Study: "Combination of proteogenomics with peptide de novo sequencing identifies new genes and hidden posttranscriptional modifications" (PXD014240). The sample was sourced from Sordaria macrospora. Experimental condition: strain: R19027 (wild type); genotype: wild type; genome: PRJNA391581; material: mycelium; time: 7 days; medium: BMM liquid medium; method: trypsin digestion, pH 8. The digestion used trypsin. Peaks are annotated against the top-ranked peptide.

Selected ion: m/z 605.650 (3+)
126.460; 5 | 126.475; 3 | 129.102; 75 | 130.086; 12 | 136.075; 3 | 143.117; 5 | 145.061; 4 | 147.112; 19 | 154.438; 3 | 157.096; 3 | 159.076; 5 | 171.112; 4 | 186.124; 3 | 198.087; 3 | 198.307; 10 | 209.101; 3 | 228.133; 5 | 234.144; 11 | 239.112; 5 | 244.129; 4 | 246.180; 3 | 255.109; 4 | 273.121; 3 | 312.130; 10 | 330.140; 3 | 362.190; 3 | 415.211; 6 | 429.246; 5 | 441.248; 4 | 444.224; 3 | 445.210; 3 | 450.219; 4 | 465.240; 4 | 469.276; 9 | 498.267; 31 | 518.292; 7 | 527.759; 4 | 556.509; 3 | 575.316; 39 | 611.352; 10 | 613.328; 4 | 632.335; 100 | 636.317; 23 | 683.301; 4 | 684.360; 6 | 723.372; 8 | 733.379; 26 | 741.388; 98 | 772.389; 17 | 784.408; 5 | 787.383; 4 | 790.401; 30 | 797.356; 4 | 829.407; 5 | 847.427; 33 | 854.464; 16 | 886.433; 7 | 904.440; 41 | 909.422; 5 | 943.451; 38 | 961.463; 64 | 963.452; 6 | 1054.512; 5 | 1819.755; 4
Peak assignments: [(147.112, "y1 +K"), (246.180, "y2 +V"), (518.292, "y5 +GTN"), (575.316, "y6 +G"), (632.335, "y7 +G"), (733.379, "y8 +T"), (790.401, "y9 +G"), (847.427, "y10 +G"), (904.440, "y11 +G"), (961.463, "y12 +G"), (145.061, "b2 +SG"), (244.129, "b3 +V"), (429.246, "b5 +KG"), (613.328, "b7 +PS"), (684.360, "b8 +A"), (741.388, "b9 +G"), (854.464, "b10 +L"), (129.102, "y1-H2O"), (130.086, "y1-NH3"), (772.389, "y9-H2O"), (829.407, "y10-H2O"), (415.211, "y10-H2O²⁺"), (886.433, "y11-H2O"), (943.451, "y12-H2O"), (636.317, "y16-H2O²⁺"), (723.372, "b9-H2O"), (362.190, "b9-H2O²⁺"), (143.117, "int GL-CO"), (157.096, "int GV"), (159.076, "int SA"), (171.112, "int GL"), (186.124, "int KG"), (228.133, "int GLG"), (255.109, "int GTN-H2O"), (273.121, "int GTN"), (330.140, "int GGTN")]
Candidate peptides: {"SGVKGPSAGLGGGGTGGGTNVK": 0.99}
Modified residues: none
Chemical formula: C74H127N25O28
Share of listed intensity explained: 81%
Bonds covered: 16 of 21
Protein's organism: Sordaria macrospora
Measured neutral mass: 1813.928 Da